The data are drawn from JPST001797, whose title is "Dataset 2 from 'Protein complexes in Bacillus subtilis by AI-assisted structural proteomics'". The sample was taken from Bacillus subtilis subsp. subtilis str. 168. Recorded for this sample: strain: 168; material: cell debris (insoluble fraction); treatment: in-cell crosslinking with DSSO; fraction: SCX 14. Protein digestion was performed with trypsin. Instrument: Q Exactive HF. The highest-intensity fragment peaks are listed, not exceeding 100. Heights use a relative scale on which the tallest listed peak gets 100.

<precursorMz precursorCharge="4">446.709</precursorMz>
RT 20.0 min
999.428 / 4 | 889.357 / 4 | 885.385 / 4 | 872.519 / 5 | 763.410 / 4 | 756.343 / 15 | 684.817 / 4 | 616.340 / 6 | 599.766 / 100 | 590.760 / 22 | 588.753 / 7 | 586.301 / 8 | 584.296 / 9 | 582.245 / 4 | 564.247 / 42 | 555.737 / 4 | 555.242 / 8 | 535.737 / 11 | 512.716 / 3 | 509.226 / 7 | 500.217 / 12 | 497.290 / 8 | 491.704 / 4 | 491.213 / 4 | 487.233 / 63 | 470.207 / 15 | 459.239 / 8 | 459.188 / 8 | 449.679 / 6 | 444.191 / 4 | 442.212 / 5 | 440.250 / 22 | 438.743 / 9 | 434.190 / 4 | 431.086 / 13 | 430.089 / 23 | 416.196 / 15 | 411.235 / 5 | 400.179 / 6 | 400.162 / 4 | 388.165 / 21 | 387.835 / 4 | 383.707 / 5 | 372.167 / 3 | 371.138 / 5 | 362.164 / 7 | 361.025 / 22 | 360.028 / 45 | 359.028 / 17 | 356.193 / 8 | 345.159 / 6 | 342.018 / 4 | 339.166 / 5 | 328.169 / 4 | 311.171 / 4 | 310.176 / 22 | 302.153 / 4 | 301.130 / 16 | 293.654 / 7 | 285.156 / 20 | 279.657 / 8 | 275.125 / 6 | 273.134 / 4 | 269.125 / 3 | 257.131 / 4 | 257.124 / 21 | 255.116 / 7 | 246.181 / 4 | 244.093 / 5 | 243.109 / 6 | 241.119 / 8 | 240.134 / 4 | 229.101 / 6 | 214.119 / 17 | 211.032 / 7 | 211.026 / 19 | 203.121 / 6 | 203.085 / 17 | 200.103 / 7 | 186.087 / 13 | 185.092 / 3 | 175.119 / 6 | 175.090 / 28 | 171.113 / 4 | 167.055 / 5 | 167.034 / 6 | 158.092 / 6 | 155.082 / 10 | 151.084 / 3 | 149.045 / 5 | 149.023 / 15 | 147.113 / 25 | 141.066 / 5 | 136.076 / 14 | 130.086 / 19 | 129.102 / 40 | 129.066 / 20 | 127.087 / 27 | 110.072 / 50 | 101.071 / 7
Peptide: AMVNAVAGANEGDHHYK [very strong, 99%]
PTMs: none | Calculated monoisotopic mass: 1782.8108 Da | Cleavages seen: 13 of 16 | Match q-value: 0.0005 | Protein's organism: Bacillus subtilis | Observed mass: 1782.807 Da | Order not fixed by the main ion series: A1-M2, G12-D13
Matched peaks: internal-AG-CO (101.07); immonium H (110.07); internal-AG (129.07); y1-H2O (129.10); y1-NH3 (130.09); immonium Y (136.08); y1 (147.11); internal-NA-CO (158.09); internal-AV (171.11); a2 (175.09); internal-NA (186.09); internal-AGA (200.10); b2 (203.09); internal-VN (214.12); internal-GAN (243.11); internal-NE (244.09); internal-HY-CO (273.13); internal-HH (275.13); internal-VNA (285.16); internal-HY (301.13); b3 (302.15); y2 (310.18); internal-MVN (345.16); internal-NAVA (356.19); y11^3 (400.18); b4 (416.20); y7-H2O^2 (434.19); a5 (459.24); b5-NH3 (470.21); b5 (487.23); y8-H2O^2 (491.21); y8-NH3^2 (491.70); y8^2 (500.22); y9^2 (535.74); y10-H2O^2 (555.24); y10-NH3^2 (555.74); y10^2 (564.25); y4 (584.30); b6 (586.30); y11-H2O^2 (590.76); y11^2 (599.77); y13^2 (684.82); y6 (756.34); y7 (885.39); y8 (999.43)